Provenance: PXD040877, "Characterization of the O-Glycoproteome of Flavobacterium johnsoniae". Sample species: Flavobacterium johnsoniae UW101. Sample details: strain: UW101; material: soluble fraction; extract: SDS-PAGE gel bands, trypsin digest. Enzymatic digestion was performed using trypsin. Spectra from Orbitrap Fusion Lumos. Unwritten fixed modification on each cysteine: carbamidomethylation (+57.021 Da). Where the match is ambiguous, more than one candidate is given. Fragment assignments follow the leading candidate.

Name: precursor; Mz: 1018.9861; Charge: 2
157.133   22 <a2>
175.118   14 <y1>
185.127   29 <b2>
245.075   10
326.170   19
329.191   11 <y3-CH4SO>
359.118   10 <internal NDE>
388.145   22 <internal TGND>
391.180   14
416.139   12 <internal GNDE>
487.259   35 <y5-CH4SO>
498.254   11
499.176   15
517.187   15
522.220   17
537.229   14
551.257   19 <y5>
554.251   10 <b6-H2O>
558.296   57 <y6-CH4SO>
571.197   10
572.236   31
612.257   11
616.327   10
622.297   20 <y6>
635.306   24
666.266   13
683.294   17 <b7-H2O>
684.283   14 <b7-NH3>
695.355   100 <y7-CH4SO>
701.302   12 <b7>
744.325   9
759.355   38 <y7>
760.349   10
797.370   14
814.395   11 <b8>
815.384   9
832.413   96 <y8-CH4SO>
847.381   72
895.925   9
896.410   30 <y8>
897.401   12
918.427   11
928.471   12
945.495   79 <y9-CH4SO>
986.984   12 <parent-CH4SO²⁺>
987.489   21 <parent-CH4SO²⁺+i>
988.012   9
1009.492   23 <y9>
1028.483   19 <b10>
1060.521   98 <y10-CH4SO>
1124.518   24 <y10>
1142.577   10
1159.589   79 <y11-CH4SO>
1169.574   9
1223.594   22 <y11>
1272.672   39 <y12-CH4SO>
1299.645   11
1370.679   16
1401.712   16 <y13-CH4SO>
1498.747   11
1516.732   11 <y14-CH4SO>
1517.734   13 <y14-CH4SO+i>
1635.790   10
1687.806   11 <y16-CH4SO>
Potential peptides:
- ALTGNDEIVDIHHAGTAM[+15.9949]R (prob. 0.99)
Molecular formula: C84H137N27O30S | Share of listed intensity explained: 70% | Backbone bonds with an ion: 10 of 18 | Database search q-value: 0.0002 | Protein: 3-phosphoshikimate 1-carboxyvinyltransferase (aroA, A5FMM6) | Residues: 57-75 | Taxon: Flavobacterium johnsoniae